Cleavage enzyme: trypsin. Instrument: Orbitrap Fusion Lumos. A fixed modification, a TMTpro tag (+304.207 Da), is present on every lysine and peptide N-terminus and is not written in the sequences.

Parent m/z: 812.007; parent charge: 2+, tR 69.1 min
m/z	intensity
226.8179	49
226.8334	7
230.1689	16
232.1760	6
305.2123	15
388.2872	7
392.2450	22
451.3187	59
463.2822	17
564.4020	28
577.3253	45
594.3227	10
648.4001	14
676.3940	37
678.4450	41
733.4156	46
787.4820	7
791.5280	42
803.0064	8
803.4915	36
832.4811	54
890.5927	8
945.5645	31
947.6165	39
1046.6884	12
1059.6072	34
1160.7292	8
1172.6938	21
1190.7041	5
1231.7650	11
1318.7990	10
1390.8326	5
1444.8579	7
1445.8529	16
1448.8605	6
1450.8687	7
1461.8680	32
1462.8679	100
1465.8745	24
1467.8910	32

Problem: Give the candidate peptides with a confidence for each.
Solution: SANVGVLNLK
Chance of being right: 0.99

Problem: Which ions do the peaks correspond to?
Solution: 451.3187 y1, 564.4020 y2, 678.4450 y3, 791.5280 y4, 890.5927 y5, 947.6165 y6, 1046.6884 y7, 1160.7292 y8, 1231.7650 y9, 392.2450 b1, 463.2822 b2, 577.3253 b3, 676.3940 b4, 733.4156 b5, 832.4811 b6, 945.5645 b7, 1059.6072 b8, 1172.6938 b9, 648.4001 a4, 803.0064 precursor-H2O^2+, 803.4915 precursor-NH3^2+, 305.2123 cleaved tag

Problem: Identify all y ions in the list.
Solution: y1, y2, y3, y4, y5, y6, y7, y8 and y9.

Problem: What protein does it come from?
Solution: Serine aminopeptidase S33 domain-containing protein (Bd0878, Q6MPH6), residues 408 to 417.